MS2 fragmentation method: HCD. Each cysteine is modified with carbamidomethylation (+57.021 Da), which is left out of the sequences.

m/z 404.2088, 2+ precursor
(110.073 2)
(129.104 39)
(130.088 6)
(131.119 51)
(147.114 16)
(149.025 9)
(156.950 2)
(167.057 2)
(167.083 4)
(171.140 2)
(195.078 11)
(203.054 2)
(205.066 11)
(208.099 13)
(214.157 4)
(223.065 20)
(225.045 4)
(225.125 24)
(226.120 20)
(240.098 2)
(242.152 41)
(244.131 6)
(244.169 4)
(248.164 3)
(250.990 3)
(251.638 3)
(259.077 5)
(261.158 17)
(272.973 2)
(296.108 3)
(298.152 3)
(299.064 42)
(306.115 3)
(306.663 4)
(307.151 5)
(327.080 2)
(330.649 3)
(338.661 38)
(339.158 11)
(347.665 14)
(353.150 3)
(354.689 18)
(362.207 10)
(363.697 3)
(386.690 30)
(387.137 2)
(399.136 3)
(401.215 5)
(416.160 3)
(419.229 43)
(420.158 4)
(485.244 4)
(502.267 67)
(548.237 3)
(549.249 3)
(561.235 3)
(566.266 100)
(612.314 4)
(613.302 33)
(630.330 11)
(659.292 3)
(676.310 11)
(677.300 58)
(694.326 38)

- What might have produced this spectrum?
  * LQM[Oxidation]GTNK [99%]

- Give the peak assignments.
  y5 (566.266); y5-CH4SO (502.267); y6-NH3 (677.300); y4 (419.229); b2 (242.152); y1-H2O (129.104); y6 (694.326); y6-H2O++ (338.661); b2-NH3 (225.125); y2 (261.158); y1 (147.114); y6++ (347.665); y6-CH4SO (630.330); y6-H2O (676.310); internal-M[Oxidation]G (205.066); y3 (362.207); y1-NH3 (130.088); y2-NH3 (244.131); y4-H2O (401.215); internal-M[Oxidation]GTN (420.158); a2 (214.157); internal-M[Oxidation]GT (306.115)